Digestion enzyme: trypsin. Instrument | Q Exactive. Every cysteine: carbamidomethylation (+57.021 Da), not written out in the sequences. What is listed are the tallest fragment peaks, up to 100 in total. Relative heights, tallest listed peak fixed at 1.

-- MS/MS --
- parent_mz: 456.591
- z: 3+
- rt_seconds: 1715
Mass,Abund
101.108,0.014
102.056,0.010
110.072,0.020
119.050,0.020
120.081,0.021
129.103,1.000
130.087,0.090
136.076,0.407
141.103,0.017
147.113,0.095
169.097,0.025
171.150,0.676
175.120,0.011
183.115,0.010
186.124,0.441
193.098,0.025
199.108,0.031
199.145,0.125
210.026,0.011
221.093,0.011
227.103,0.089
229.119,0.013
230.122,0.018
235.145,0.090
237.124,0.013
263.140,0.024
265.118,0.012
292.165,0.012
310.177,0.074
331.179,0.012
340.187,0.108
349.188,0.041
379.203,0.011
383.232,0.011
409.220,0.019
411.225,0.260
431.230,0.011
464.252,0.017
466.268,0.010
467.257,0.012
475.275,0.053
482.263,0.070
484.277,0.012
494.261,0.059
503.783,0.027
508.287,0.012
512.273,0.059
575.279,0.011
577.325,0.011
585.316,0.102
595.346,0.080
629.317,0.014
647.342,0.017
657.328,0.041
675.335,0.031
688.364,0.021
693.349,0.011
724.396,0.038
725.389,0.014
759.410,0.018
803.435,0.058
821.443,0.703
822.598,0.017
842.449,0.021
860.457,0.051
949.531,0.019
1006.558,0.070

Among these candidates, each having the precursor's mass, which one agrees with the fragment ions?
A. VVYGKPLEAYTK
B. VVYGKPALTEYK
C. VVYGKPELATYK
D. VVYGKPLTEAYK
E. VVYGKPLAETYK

C, which is VVYGKPELATYK.

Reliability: very high
Peak annotations: {"101.108": "K immonium", "102.056": "E immonium", "129.103": "y1-H2O+", "130.087": "y1-NH3+", "136.076": "Y immonium", "147.113": "y1+", "171.150": "a2+", "186.124": "int(GK)", "193.098": "int(YG-CO)", "199.108": "int(PE-CO)", "199.145": "b2+", "221.093": "int(YG)", "227.103": "int(PE)", "235.145": "int(VY-CO)", "237.124": "int(TY-CO)", "263.140": "int(VY)", "265.118": "int(TY)", "292.165": "y2-H2O+", "310.177": "y2+", "340.187": "int(PEL)", "349.188": "int(YGK)", "411.225": "y3+", "464.252": "y4-H2O+", "466.268": "y8-H2O++", "475.275": "y8++", "482.263": "y4+", "503.783": "y9++", "512.273": "int(PELAT)", "585.316": "y10++", "595.346": "y5+", "675.335": "int(PELATY)", "724.396": "y6+", "803.435": "y7-H2O+", "821.443": "y7+", "949.531": "y8+", "1006.558": "y9+"}